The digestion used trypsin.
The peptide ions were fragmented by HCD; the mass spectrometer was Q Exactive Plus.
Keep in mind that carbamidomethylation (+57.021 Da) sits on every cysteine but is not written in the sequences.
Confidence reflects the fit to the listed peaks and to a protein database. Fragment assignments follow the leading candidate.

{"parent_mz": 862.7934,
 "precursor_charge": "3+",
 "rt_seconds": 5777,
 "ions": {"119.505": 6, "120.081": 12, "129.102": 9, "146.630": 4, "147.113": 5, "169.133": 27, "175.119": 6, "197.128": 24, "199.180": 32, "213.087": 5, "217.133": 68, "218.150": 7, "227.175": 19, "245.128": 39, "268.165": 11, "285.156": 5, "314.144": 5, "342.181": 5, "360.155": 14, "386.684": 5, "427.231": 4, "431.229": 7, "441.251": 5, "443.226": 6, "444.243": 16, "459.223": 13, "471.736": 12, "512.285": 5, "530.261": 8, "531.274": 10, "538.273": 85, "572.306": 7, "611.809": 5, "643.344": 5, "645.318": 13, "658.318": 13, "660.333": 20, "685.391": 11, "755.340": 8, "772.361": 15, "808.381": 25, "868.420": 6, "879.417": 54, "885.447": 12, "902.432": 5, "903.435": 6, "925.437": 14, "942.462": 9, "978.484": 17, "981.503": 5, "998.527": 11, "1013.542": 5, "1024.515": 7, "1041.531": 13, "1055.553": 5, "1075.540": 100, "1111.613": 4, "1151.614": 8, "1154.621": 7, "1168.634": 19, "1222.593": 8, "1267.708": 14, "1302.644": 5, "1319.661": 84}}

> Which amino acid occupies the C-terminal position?
Lysine, written K.

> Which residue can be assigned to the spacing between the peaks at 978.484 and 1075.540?
With a residue mass of 97.053, proline (P) matches the gap of 97.056.

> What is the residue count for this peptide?
The peptide has 24 residues.

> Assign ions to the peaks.
  1075.54 y10
  538.27 y10 2+
  1319.66 y12
  217.13 PF-CO internal
  879.42 y8
  245.13 PF internal
  199.18 a2
  169.13 VP-CO internal
  808.38 y7
  197.13 VP internal
  660.33 y12 2+
  227.18 b2
  1168.63 b11
  978.48 y9
  444.24 y4
  1267.71 b12
  360.16 PDF internal
  645.32 y6
  658.32 PDFVAQ internal
  459.22 PDFV internal
  120.08 immonium F
  685.39 b6
  268.17 PVA internal
  998.53 b9
  531.27 y5
  129.10 y1-H2O
  530.26 PDFVA internal
  1151.61 b11-NH3
  431.23 PVAY internal
  218.15 y2
  213.09 PD internal
  981.50 b9-NH3
  512.29 PFPVA internal
  314.14 AQN internal
  1302.64 y12-NH3
  147.11 y1
  342.18 PFP internal
  441.25 VPFP internal
  285.16 NLG internal
  611.81 y11 2+
  427.23 AQNL internal
  1111.61 b10

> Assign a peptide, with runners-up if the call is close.
1) ILPDFVAQNLGVPFPVAYNSPEAK | confident, 99%